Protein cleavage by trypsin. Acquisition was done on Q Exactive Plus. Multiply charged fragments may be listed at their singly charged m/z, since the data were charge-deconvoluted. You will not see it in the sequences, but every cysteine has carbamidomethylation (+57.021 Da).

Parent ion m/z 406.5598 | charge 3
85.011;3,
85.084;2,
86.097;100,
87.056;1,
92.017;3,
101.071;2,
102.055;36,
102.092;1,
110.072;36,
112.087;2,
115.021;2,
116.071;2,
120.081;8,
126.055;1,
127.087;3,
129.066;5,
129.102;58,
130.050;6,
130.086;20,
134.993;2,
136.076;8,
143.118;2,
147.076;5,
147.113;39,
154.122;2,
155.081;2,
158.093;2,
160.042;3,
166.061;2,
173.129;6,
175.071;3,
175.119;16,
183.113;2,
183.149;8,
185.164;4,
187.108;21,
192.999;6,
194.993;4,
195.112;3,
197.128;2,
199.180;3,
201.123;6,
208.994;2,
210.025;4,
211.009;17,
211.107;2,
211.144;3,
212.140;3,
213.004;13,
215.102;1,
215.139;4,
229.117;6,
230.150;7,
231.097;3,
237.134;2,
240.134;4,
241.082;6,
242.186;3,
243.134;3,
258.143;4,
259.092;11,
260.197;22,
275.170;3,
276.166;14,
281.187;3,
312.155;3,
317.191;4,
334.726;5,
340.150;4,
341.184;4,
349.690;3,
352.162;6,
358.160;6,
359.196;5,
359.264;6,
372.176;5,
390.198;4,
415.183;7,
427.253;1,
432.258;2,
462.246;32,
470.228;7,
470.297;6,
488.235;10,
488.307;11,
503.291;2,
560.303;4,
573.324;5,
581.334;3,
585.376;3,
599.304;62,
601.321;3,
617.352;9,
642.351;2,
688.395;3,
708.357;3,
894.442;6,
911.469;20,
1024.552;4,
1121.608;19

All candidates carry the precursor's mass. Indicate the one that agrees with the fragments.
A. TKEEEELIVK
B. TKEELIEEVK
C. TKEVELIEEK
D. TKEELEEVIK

TKEELEEVIK, candidate D. For the b and y ions, the match counts are 5 for A, 6 for B, 3 for C and 9 for D.

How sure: secure, 99%
Marked peaks: 86.097 -> Imm-L/I, 129.102 -> y1-H2O, 147.113 -> y1, 102.055 -> Imm-E, 260.197 -> y2, 130.086 -> y1-NH3, 488.307 -> y4, 488.235 -> b4, 617.352 -> y5, 230.150 -> b2, 470.228 -> b4-H2O, 359.264 -> y3, 470.297 -> y4-H2O, 358.160 -> int EEV, 573.324 -> a5, 359.196 -> b3, 372.176 -> int EEL, 341.184 -> b3-H2O, 340.150 -> int EEV-H2O, 601.321 -> b5, 212.140 -> b2-H2O, 242.186 -> y2-H2O